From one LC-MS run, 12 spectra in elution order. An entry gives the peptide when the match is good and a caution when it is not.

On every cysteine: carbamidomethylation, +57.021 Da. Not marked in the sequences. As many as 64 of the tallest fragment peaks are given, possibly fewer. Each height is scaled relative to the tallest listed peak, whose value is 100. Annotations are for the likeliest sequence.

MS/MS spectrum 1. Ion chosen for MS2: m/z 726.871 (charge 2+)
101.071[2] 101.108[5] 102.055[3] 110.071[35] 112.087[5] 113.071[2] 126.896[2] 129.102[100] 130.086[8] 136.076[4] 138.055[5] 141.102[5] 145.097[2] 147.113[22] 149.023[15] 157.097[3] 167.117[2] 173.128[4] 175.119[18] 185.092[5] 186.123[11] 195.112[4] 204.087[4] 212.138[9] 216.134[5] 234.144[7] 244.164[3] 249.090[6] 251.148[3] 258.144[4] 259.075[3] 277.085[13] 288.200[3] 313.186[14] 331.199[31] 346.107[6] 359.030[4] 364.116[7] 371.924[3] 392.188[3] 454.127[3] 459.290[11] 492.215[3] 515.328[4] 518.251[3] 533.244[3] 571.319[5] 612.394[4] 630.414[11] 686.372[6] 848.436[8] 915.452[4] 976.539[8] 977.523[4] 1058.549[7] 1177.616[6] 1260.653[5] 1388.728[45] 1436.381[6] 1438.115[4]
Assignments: 147.113 y(1) +K, 234.144 y(2) +S, 331.199 y(3) +P, 459.290 y(4) +K, 848.436 y(9), 1177.616 y(12) +ESL, 492.215 b(4), 129.102 y(1)-H2O, 130.086 y(1)-NH3, 216.134 y(2)-H2O, 313.186 y(3)-H2O, 686.372 y(7)-H2O, 212.138 b(2)-CH4SO, 1058.549 b(11)-CH4SO, 101.108 a(1), 258.144 int. SLG, 346.107 int. M(ox)ES-H2O, 364.116 int. M(ox)ES, 102.055 E immonium
Peptide: KM(ox)ESLGSTSGKPSK
Confidence: firm

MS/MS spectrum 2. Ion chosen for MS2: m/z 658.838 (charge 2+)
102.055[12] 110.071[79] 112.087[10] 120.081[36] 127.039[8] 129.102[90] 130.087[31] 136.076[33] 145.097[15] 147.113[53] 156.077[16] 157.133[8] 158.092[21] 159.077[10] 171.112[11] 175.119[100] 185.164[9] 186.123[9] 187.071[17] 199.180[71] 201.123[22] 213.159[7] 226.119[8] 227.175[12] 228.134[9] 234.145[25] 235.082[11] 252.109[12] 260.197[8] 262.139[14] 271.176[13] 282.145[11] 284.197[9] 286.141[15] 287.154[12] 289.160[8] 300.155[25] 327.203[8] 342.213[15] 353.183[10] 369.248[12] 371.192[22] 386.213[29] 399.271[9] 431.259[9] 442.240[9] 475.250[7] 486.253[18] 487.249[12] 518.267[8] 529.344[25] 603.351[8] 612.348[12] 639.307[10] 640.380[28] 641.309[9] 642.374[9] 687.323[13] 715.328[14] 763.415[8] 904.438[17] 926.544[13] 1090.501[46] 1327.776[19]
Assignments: 147.113 y(1) +K, 262.139 y(2) +D, 475.250 y(4) +VN, 603.351 y(5) +K, 904.438 y(8) +GED, 1090.501 y(10) +GE, 227.175 b(2) +LI, 284.197 b(3) +G, 129.102 y(1)-H2O, 130.087 y(1)-NH3, 199.180 a(2), 282.145 int. IGE-H2O, 300.155 int. IGE, 342.213 int. KVN, 102.055 E immonium
Peptide: LIGEGEDKVNDK
Confidence: firm

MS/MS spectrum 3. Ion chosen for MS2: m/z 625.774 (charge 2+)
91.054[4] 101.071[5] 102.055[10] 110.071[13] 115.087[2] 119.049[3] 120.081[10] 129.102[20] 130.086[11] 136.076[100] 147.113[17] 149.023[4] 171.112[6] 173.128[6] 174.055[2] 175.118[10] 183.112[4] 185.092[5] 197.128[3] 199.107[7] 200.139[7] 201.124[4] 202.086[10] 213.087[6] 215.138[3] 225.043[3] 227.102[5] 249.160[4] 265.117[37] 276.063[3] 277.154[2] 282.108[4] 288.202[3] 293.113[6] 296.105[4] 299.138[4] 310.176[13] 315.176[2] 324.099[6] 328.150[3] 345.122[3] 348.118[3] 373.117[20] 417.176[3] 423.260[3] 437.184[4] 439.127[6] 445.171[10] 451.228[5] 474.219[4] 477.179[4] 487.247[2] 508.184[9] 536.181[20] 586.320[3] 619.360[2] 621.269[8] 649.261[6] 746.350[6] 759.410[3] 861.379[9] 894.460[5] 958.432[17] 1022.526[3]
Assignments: 147.113 y(1) +K, 310.176 y(2) +Y, 423.260 y(3) +I, 586.320 y(4) +Y, 746.350 y(5) +C, 861.379 y(6) +D, 958.432 y(7) +P, 293.113 b(2) +YE, 129.102 y(1)-H2O, 130.086 y(1)-NH3, 265.117 a(2), 185.092 int. PD-CO, 199.107 int. EP-CO, 213.087 int. PD, 227.102 int. EP, 249.160 int. YI-CO, 276.063 int. DC, 277.154 int. YI, 296.105 int. CY-CO, 324.099 int. CY, 373.117 int. PDC, 437.184 int. CYI, 439.127 int. DCY, 536.181 int. PDCY, 649.261 int. PDCYI, 102.055 E immonium, 136.076 Y immonium
Peptide: YEPDCYIYK
Confidence: firm

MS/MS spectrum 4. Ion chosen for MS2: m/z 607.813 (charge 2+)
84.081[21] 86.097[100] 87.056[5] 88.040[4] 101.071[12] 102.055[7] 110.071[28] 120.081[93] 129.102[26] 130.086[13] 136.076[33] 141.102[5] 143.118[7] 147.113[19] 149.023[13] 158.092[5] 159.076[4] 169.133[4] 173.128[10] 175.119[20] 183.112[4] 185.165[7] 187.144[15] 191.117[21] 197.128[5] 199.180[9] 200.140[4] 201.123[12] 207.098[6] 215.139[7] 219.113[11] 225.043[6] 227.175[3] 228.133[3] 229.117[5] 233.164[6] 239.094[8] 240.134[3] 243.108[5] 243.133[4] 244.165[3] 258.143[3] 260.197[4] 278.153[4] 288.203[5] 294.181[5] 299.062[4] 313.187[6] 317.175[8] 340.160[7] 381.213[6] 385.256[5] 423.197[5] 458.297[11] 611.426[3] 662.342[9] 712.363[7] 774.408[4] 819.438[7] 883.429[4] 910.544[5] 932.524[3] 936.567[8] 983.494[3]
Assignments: 147.113 y(1) +K, 294.181 y(2) +F, 381.213 y(3) +S, 883.429 y(7), 219.113 b(2) +AF, 129.102 y(1)-H2O, 130.086 y(1)-NH3, 819.438 y(7)-CH4SO, 932.524 y(8)-CH4SO, 191.117 a(2), 84.081 K-NH3 immonium, 86.097 L/I immonium, 87.056 N immonium, 101.071 Q immonium, 120.081 F immonium
Peptide: AFINQM(ox)ISFK
Confidence: firm

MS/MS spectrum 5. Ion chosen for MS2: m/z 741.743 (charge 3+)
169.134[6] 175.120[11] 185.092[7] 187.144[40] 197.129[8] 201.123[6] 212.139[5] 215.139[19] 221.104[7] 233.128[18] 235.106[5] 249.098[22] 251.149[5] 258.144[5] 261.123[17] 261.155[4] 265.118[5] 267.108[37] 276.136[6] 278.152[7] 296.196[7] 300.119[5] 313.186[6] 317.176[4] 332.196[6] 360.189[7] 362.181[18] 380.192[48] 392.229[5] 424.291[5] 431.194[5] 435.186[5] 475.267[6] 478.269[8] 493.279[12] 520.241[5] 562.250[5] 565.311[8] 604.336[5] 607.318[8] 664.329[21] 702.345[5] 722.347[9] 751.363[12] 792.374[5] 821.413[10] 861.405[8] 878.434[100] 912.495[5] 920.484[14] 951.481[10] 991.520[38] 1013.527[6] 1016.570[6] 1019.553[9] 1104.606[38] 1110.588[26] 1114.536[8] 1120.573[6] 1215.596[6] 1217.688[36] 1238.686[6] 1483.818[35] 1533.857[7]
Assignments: 278.152 y(2) +MK, 478.269 y(4) +SL, 912.495 y(8), 1013.527 y(9) +T, 1110.588 y(10) +P, 1238.686 y(11) +K, 1533.857 y(14) +PVV, 215.139 b(2) +TL, 562.250 b(5) +AEM(ox), 493.279 b(9)++, 261.123 y(2)-NH3, 197.129 b(2)-H2O, 187.144 a(2)
Peptide: TLAEM(ox)KPVVKPTSYAISLMK
Confidence: good
Probable second peptide in the scan: SDPYVVVDFQGQK/2 at m/z 741.37, with 300.119 b(3), 607.318 y(5), 722.347 y(6), 821.413 y(7), 920.484 y(8), 1019.553 y(9)

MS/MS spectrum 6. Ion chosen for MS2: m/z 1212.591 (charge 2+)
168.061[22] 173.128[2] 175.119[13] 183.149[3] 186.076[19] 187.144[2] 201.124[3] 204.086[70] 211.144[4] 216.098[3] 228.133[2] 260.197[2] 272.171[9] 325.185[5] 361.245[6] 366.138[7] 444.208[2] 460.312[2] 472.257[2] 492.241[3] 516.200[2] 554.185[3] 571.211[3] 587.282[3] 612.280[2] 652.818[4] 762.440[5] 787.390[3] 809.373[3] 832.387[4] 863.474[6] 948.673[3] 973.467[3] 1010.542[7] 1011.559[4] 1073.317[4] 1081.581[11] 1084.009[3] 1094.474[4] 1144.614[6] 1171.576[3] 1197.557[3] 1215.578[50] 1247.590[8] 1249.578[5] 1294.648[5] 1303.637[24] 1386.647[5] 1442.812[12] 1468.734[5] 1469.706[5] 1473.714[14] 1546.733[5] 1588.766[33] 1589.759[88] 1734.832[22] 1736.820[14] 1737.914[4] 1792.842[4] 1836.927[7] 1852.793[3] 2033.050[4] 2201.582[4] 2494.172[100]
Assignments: 260.197 y(2) +LK, 361.245 y(3) +T, 460.312 y(4) +V, 762.440 y(7) +SSQ, 863.474 y(8) +T, 1010.542 y(9) +F, 1081.581 y(10) +A, 1836.927 y(17), 571.211 b(6)-NH3
Peptide: GSNNTNPSQSDQLAFTSSQVTLK
Confidence: good

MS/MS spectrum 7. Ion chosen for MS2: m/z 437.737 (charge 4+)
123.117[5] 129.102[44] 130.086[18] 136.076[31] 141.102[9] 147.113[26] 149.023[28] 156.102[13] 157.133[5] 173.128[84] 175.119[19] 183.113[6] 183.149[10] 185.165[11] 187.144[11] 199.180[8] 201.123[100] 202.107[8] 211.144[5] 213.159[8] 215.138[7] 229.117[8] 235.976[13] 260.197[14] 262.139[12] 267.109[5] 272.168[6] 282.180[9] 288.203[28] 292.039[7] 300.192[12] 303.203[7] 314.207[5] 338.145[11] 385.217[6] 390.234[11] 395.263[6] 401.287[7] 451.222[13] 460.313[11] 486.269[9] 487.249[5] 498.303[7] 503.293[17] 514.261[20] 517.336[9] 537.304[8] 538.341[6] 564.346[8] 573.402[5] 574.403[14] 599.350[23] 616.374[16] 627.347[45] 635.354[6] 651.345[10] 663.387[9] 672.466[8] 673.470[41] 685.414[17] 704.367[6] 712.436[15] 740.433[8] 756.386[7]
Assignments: 147.113 y(1) +K, 262.139 y(2) +D, 390.234 y(3) +K, 537.304 y(4) +F, 651.345 y(5) +N, 229.117 b(2) +DI, 129.102 y(1)-H2O, 130.086 y(1)-NH3, 201.123 a(2), 314.207 a(3), 385.217 int. LRD, 498.303 int. ILRD, 514.261 int. LRDE
Peptide: DIILRDELENFKDK
Confidence: good

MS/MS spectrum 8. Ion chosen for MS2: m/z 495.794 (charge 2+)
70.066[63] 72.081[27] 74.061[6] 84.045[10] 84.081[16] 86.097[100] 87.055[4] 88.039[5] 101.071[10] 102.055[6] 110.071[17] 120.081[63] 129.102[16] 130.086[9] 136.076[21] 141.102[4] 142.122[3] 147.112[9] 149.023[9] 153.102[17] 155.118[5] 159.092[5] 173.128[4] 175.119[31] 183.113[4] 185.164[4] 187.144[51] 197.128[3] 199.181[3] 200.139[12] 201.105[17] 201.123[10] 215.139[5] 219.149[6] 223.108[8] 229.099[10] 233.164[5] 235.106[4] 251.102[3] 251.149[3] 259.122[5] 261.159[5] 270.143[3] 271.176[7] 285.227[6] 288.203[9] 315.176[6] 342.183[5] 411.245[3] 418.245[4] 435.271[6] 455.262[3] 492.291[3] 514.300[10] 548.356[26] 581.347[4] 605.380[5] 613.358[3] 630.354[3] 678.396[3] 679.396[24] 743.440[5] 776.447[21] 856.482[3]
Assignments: 175.119 y(1) +R, 288.203 y(2) +I, 435.271 y(3) +F, 548.356 y(4) +L, 679.396 y(5) +M, 776.447 y(6) +P, 215.139 b(2) +TI, 271.176 y(2)-NH3, 418.245 y(3)-NH3, 197.128 b(2)-H2O, 74.061 a(1), 187.144 a(2), 201.105 int. PM-CO, 229.099 int. PM, 233.164 int. LF-CO, 261.159 int. LF, 342.183 int. IPM, 70.066 P immonium, 86.097 L/I immonium, 120.081 F immonium
Peptide: TIPMLFIR
Confidence: firm

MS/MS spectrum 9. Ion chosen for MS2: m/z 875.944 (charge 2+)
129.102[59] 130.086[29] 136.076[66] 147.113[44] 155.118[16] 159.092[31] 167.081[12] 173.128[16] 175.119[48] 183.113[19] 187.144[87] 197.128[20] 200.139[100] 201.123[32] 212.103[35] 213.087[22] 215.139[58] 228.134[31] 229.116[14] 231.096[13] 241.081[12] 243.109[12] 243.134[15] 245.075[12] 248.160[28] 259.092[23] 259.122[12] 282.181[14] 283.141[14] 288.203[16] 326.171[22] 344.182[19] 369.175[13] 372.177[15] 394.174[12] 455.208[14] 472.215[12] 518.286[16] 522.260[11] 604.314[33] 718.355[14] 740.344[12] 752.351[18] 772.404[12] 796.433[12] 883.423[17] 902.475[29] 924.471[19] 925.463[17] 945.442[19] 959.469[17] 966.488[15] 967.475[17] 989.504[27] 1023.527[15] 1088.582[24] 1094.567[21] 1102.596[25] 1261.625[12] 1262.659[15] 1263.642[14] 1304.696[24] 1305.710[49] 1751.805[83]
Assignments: 147.113 y(1) +K, 248.160 y(2) +T, 228.134 b(2) +NL, 129.102 y(1)-H2O, 130.086 y(1)-NH3, 472.215 b(4)-H2O, 200.139 a(2), 136.076 Y immonium
Peptide: NLFDPMHTGYITLTK
Confidence: tentative

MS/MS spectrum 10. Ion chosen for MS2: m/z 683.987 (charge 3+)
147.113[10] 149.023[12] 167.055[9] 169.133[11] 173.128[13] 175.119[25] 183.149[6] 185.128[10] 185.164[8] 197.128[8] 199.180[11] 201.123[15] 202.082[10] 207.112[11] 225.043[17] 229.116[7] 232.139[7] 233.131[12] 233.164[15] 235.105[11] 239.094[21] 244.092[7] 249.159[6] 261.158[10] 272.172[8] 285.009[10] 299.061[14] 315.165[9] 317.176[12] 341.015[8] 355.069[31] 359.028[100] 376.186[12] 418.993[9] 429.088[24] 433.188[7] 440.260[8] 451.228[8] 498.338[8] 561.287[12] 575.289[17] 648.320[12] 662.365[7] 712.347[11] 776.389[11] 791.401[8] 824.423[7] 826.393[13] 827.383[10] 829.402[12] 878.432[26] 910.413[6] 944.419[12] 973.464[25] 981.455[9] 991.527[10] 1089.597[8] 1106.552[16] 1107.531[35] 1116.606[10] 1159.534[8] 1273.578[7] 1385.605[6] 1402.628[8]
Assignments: 175.119 y(1) +R, 575.289 y(5), 712.347 y(6) +H, 826.393 y(7) +N, 973.464 y(8) +F, 1159.534 y(9) +W, 1273.578 y(10) +N, 1402.628 y(11) +E, 235.105 b(2) +FS, 1385.605 y(11)-NH3, 207.112 a(2)
Peptide: FSLSNVENWFNHSQNAR
Confidence: firm

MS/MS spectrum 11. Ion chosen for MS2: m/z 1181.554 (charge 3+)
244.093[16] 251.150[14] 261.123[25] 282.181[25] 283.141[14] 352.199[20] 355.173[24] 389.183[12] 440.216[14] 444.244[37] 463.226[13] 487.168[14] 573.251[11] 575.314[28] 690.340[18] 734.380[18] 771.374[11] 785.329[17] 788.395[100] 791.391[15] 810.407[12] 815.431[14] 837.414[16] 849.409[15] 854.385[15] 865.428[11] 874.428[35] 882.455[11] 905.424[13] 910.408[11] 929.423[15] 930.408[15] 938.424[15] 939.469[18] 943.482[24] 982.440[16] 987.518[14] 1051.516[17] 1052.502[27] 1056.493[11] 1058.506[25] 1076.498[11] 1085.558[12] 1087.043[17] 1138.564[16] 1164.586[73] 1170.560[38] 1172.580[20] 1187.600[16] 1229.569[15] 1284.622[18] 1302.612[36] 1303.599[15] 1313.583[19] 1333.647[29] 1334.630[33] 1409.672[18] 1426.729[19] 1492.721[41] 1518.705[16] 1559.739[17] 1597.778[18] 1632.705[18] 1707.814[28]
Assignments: 575.314 y(5), 690.340 y(6) +D, 791.391 y(7) +T, 938.424 y(8) +M(ox), 1051.516 y(9) +I, 1409.672 y(12) +TQE, 1707.814 y(30)++, 943.482 b(8), 1058.506 b(9) +D, 874.428 y(8)-CH4SO, 987.518 y(9)-CH4SO, 463.226 b(8)-H2O++
Peptide: KISNEELEDM(ox)LESGNPAIFTQEIM(ox)TDTQQAK
Confidence: good

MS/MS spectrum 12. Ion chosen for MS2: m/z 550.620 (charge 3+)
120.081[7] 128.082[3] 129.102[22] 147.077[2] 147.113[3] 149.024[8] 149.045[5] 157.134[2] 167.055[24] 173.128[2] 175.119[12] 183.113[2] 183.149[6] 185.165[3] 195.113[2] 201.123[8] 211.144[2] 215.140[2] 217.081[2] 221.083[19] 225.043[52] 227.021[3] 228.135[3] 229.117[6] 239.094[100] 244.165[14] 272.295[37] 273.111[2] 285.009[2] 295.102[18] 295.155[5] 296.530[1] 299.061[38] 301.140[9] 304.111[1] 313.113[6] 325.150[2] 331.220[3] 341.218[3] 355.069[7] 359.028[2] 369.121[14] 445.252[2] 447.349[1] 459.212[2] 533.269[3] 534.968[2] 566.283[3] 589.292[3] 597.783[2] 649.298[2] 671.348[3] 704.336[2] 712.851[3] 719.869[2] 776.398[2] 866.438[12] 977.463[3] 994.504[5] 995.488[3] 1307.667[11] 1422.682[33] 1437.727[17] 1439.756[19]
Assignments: 175.119 y(1) +R, 331.220 y(2) +R, 295.155 y(4)++ +EE, 704.336 y(5) +D, 533.269 y(8)++ +TFL, 597.783 y(9)++ +E, 1307.667 y(10) +L, 1422.682 y(11) +D, 211.144 b(2)-NH3, 120.081 F immonium
Peptide: VKDLETFLDEERR
Confidence: good

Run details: Sample origin: Schistosoma mansoni. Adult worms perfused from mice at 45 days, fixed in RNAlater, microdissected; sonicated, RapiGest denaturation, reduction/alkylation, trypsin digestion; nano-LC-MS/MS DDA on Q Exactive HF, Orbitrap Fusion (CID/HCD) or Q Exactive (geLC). Recorded for this sample: material: male head; time: adult, 45 days after mouse infection; sex: male. Protein cleavage by trypsin.